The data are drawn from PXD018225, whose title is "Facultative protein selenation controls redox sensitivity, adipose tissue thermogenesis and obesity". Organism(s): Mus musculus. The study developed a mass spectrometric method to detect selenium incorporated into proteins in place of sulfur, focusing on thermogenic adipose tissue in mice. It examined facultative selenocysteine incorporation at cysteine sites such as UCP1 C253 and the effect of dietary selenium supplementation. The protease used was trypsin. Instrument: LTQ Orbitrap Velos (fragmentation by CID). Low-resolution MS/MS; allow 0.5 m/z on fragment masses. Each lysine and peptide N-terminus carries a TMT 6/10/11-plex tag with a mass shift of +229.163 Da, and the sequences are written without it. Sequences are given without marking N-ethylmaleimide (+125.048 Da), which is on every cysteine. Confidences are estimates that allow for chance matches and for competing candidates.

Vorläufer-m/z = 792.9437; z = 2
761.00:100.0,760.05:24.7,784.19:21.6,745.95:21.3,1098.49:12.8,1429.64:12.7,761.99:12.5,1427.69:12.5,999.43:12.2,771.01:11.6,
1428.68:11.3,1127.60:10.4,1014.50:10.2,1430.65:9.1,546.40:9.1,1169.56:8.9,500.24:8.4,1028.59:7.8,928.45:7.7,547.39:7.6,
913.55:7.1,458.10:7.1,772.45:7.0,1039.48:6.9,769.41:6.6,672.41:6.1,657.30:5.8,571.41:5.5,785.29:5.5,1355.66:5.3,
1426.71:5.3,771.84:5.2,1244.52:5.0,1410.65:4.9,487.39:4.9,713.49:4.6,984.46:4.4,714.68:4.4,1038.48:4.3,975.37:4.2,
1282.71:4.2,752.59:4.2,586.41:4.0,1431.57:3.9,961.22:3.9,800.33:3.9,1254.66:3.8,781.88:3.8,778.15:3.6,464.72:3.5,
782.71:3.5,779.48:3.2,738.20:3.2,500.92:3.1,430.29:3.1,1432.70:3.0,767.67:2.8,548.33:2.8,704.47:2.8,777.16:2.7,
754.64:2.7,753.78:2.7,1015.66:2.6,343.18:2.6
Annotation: y(5) = 586.41, y(6) = 657.30, y(8) = 913.55, y(9) = 1014.50, y(10) = 1127.60, b(1) = 458.10, b(3) = 672.41, b(4) = 800.33, b(5) = 928.45, b(6) = 999.43, b(7) = 1098.49, b(8) = 1169.56, b(9) = 1282.71, b(10) = 1410.65, a(1) = 430.29, a(4) = 772.45, a(9) = 1254.66, prec-H2O 2+ = 784.19, y(9) iso1 = 1015.66
Assignment: CLTQQAVALQR (prob. 0.99)
Chemical formula: C65[13C]4H118N19[15N]O20S; Precursor error: +4.5 ppm; Matched intensity: 27%; Organism: Mus musculus; Measured neutral mass: 1583.873 Da; Order taken from the database: none